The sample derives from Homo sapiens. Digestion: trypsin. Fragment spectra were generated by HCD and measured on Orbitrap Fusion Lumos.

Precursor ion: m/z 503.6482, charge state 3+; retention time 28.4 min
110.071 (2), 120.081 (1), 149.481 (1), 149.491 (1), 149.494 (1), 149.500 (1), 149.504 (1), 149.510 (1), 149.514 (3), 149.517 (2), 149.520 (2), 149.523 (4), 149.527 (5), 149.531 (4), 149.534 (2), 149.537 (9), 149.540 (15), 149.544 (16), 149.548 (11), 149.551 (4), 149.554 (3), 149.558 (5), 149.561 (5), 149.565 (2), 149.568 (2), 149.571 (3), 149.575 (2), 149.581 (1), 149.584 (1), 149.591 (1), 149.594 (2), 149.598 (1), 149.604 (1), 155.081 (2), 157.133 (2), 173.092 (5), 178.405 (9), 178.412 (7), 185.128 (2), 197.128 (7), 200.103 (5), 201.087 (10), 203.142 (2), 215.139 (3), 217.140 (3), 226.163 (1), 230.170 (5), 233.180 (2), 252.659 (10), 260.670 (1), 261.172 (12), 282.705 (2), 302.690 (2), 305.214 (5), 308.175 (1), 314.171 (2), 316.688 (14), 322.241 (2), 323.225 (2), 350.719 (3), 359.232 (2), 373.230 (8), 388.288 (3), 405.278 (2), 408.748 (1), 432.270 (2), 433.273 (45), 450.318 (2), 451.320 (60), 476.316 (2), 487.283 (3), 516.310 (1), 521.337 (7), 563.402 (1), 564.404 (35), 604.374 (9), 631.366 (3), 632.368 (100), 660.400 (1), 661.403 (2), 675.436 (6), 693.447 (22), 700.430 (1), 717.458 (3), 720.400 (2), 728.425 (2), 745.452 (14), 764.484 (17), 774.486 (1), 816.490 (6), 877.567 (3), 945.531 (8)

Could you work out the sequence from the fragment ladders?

The 3+ precursor at m/z 503.6482 corresponds to a neutral mass of 1507.923 Da.

y ladder, starting at 19.018 for water plus a proton, read from the C-terminus:
y1 451.320: +432.302 = K(+304.21)
y2 564.404: +113.084 = L/I
y3 693.447: +129.043 = E
y4 764.484: +71.037 = A
y5 877.567: +113.083 = L/I
From the last y ion to the whole peptide (MH+): 631.36 = a gap (residues unknown)

b ions, from the N-terminus, starting at a proton (1.007):
b1 433.273: +432.266 = Q with the terminal +304.21
b3 632.368: +199.095 = a gap that may be A + Q (this step gives no order)
b4 745.452: +113.084 = L/I
b5 816.490: +71.038 = A
b6 945.531: +129.041 = E
MH+ - H2O - last b ion: 545.39 = a gap that may be K(+304.21) + L/I (this step gives no order)

What the steps support is (tmtpro)-Q[gap 199.095]LAELK(tmtpro); they leave the rest open. I and L are not distinguished.

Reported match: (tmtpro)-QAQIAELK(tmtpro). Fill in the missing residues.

199.095: AQ, 199.096 by calculation
The whole peptide comes to 1507.922 Da, against 1507.923 measured.

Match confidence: confident, 99%
Annotation:
* 157.133 = int IA-CO
* 173.092 = int AE-CO
* 185.128 = int IA
* 200.103 = int AQ
* 201.087 = int AE
* 226.163 = y1^2+
* 282.705 = y2^2+
* 305.214 = cleaved tag
* 314.171 = int IAE
* 405.278 = a1
* 433.273 = b1
* 451.320 = y1
* 476.316 = a2
* 487.283 = b2-NH3
* 564.404 = y2
* 604.374 = a3
* 632.368 = b3
* 675.436 = y3-H2O
* 693.447 = y3
* 717.458 = a4
* 728.425 = b4-NH3
* 745.452 = b4
* 764.484 = y4
* 816.490 = b5
* 877.567 = y5
* 945.531 = b6